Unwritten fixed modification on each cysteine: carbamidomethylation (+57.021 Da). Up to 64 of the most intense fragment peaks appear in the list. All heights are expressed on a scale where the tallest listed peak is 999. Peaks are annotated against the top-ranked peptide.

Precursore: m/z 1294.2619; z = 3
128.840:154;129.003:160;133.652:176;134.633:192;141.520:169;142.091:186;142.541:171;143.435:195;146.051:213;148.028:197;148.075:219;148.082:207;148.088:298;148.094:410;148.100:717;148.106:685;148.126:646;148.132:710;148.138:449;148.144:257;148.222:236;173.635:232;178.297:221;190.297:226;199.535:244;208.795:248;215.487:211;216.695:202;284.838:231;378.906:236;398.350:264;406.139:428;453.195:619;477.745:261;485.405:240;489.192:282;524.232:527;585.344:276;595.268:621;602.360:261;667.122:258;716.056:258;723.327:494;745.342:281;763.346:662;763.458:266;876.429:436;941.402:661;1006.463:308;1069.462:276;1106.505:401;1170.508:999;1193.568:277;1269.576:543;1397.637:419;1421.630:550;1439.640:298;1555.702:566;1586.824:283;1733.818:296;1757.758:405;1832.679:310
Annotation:
m/z 453.195: y3 +MM(ox)R
m/z 524.232: y4 +A
m/z 595.268: y5 +A
m/z 723.327: y6 +Q
m/z 941.402: y8 +SM
m/z 1069.462: y9 +Q
m/z 1170.508: y10 +T
m/z 1269.576: y11 +V
m/z 1397.637: y13 +GA
m/z 1555.702: y15 +GT
m/z 1757.758: y17 +DS
m/z 406.139: b4
m/z 763.346: b7 +PFL
m/z 876.429: b8 +L
m/z 1421.630: b13
m/z 1106.505: y10-64
m/z 745.342: b7-18
Proposed peptide: SGM(ox)NPFLLDSEDVFIDLLTDSGTGAVTQSMQAAMM(ox)R
Confidence: 0.60
Not ruled out: SGM(ox)NPFLLDSEDVFIDLLTDSGTGAVTQSMQAAM(ox)MR 0.30
Neutral mass: 3879.764 Da

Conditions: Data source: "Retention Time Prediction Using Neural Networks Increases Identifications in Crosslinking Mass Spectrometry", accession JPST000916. The sample was taken from Escherichia coli. The study develops a neural network (xiRT) to predict chromatographic retention times of crosslinked peptides and uses them to rescore crosslink identifications. Data come from a DSS-crosslinked E. coli lysate separated by SEC, SCX, hSAX and reversed-phase chromatography, and from a crosslinked Fanconi anaemia monoubiquitin ligase complex separated by SCX and reversed phase. The sample: material: Fanconi anaemia monoubiquitin ligase complex; extract: SCX fractionation; fraction: SCX 25 to 28. Protein cleavage by trypsin. Note that the instrument was Q Exactive.